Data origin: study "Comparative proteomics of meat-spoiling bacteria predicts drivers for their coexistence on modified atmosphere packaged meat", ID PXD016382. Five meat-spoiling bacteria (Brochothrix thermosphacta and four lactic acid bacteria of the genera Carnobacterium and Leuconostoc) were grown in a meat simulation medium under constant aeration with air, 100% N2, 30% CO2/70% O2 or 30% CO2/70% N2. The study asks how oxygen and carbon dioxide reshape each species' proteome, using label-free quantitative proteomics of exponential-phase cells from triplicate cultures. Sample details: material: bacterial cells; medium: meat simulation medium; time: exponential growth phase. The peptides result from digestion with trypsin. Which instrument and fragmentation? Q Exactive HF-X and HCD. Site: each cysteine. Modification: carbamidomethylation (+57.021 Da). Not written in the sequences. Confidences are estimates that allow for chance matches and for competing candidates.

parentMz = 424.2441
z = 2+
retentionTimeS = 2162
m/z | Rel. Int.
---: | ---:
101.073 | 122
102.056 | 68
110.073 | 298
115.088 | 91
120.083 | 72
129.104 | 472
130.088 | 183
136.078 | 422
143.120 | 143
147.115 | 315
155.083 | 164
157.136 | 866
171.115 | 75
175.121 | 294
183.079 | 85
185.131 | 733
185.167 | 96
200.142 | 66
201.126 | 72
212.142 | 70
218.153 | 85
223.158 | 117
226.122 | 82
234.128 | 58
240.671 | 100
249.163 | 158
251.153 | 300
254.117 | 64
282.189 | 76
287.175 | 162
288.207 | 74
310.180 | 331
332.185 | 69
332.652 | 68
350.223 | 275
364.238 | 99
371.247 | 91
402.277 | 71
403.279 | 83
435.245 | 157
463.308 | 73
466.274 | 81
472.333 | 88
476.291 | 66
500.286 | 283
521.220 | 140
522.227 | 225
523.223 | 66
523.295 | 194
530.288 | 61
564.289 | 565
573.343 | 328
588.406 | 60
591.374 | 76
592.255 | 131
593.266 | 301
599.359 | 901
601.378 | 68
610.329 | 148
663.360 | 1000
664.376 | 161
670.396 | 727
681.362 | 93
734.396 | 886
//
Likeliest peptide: IAVEM(ox)LR (near certain, 99%)
Formula: C36H66N10O11S
Theoretical neutral mass: 846.4633 Da
Share of listed intensity explained: 48%
Cleavages seen: 6 of 6
Protein: DNA gyrase subunit A (gyrA, A0A2R8A4Q2)
Protein positions: 131-137
Precursor neutral mass: 846.474 Da
Fragment matches: {"175.121": "y1", "288.207": "y2", "435.245": "y3", "564.289": "y4", "663.360": "y5", "332.185": "y5(2+)", "734.396": "y6", "185.131": "b2", "371.247": "y3-64", "500.286": "y4-64", "599.359": "y5-64", "670.396": "y6-64", "157.136": "a2", "102.056": "E immonium"}
Further peaks fit a co-eluting peptide: VLHIQASGGVYK, 3+, precursor 424.58. Ions: y1 147.115, y2 310.180, b3 350.223, b4 463.308, y4 466.274, y5 523.295, b5 591.374, y6 610.329, y7 681.362